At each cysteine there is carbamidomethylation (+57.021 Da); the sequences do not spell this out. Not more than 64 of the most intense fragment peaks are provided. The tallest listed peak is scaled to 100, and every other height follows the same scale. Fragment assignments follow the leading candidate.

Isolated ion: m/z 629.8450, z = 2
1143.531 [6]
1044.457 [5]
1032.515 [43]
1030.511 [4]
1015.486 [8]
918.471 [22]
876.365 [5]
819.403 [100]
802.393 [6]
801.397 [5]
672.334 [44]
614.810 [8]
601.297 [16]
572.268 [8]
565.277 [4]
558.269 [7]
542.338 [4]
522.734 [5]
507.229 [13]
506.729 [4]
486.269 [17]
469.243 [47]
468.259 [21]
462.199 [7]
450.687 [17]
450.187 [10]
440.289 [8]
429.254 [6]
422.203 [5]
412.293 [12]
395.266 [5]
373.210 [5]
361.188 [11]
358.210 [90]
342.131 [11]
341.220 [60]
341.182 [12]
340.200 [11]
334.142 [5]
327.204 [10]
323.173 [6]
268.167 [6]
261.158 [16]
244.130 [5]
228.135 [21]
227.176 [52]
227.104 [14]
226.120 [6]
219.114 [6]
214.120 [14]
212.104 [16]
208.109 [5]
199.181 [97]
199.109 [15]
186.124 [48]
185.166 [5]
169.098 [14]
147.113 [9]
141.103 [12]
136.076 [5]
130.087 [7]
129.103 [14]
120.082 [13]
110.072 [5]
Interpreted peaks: 147.113: y(1), 261.158: y(2), 358.210: y(3), 486.269: y(4), 601.297: y(5), 672.334: y(6), 819.403: y(7), 918.471: y(8), 1032.515: y(9), 227.176: b(2), 341.220: b(3), 440.289: b(4), 129.103: y(1)-H2O, 130.087: y(1)-NH3, 244.130: y(2)-NH3, 340.200: y(3)-H2O, 341.182: y(3)-NH3, 468.259: y(4)-H2O, 469.243: y(4)-NH3, 801.397: y(7)-H2O, 1015.486: y(9)-NH3, 199.181: a(2), 412.293: a(4), 186.124: NV-CO internal, 212.104: PN internal, 214.120: NV internal, 219.114: FA internal, 226.120: QP internal, 228.135: LN internal, 327.204: LNV internal, 334.142: FAD internal, 361.188: NVF internal, 462.199: FADQ internal, 120.082: Imm-F
Ranking:
* LLNVFADQPNK | 99%
Calculated monoisotopic mass: 1257.6717 Da
Bonds covered: 9 of 10
Protein match: AMSH-like protease (STAMBPL1, Q96FJ0)
Location: 222-232
Organism: Homo sapiens
Neutral mass: 1257.675 Da
Order not fixed by the main ion series: none

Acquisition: Organism: Homo sapiens. Precursor fragmentation: HCD.